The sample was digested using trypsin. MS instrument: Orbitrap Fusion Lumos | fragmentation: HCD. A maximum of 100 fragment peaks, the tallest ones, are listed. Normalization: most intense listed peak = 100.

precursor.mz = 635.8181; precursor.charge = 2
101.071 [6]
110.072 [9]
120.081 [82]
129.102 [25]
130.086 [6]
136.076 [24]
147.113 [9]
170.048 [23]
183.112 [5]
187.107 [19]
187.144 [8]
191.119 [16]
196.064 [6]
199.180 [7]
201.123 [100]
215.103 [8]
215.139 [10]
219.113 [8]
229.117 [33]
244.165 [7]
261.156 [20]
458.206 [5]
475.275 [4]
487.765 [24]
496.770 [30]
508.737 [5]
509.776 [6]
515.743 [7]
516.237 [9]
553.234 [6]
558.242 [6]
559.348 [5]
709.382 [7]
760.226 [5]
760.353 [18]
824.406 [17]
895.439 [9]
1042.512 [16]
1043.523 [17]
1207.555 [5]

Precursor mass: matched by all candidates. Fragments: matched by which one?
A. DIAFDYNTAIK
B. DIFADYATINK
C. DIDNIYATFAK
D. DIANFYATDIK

Candidate B, DIFADYATINK. b and y ions matched to peaks: 5 for A, 7 for B, 3 for C and 3 for D.

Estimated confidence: high, 99%
Marked peaks:
120.081	Imm-F
129.102	y1-H2O+
130.086	y1-NH3+
136.076	Imm-Y
147.113	y1+
187.144	int TI-CO
201.123	a2+
215.139	int TI
219.113	int FA
229.117	b2+
261.156	y2+
475.275	y4+
709.382	y6+
824.406	y7+
895.439	y8+
1042.512	y9+
1043.523	y9+ isotope